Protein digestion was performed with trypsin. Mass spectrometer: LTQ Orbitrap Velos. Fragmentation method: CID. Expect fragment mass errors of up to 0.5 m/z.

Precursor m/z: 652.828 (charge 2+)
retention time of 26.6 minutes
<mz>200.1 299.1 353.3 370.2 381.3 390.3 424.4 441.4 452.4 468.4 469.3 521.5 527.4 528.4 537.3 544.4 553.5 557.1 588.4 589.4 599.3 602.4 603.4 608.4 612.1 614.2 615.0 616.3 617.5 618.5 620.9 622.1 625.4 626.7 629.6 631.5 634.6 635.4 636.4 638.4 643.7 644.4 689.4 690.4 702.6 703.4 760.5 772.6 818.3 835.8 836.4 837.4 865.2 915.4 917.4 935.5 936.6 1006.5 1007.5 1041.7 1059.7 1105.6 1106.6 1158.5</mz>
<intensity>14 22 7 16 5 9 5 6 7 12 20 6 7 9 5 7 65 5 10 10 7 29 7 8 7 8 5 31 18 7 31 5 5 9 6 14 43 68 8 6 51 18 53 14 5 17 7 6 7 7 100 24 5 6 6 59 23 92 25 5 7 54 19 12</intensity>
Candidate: AQVAVM[Oxidation]SPDGSVK, probability 0.99
Mods: oxidation on M6 | Theoretical neutral mass: 1303.6442 Da | Explained intensity: 69% | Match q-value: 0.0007 | Precursor neutral mass: 1303.641 Da
Peak annotations: 200.1 = b2; 299.1 = b3; 353.3 = b4-NH3; 370.2 = b4; 390.3 = y4; 441.4 = a5; 452.4 = b5-NH3; 468.4 = y9++; 469.3 = b5; 553.5 = y11++; 599.3 = b6-NH3; 602.4 = y6; 603.4 = y6 M+1; 608.4 = y12-H2O++; 616.3 = b6; 643.7 = precursor-H2O++; 689.4 = y7; 690.4 = y7 M+1; 703.4 = b7; 818.3 = y8-H2O; 836.4 = y8; 837.4 = y8 M+1; 915.4 = b9; 917.4 = y9-H2O; 935.5 = y9; 936.6 = y9 M+1; 1006.5 = y10; 1007.5 = y10 M+1; 1105.6 = y11; 1106.6 = y11 M+1; 1158.5 = b12